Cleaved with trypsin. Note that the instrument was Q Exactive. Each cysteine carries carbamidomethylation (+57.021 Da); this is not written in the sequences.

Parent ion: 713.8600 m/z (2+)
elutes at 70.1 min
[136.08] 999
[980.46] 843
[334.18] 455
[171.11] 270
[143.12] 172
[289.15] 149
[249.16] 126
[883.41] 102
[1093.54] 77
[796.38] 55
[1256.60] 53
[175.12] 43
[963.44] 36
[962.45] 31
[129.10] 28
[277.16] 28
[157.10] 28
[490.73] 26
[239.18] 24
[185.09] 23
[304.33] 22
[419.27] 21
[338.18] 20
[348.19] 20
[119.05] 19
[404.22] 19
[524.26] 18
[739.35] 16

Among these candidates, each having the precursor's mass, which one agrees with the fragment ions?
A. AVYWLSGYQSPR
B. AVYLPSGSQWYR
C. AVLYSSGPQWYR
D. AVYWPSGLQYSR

B; AVYLPSGSQWYR. b and y ions with a match: 5 for A, 12 for B, 7 for C and 5 for D.

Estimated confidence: 99%
What each peak is: immonium Y = 136.08, a2 = 143.12, internal PS-CO = 157.10, b2 = 171.11, y1 = 175.12, internal PS = 185.09, internal YL-CO = 249.16, internal YL = 277.16, b3 = 334.18, y2 = 338.18, y8++ = 490.73, y3 = 524.26, y5 = 739.35, y6 = 796.38, y7 = 883.41, y8-H2O = 962.45, y8-NH3 = 963.44, y8 = 980.46, y9 = 1093.54, y10 = 1256.60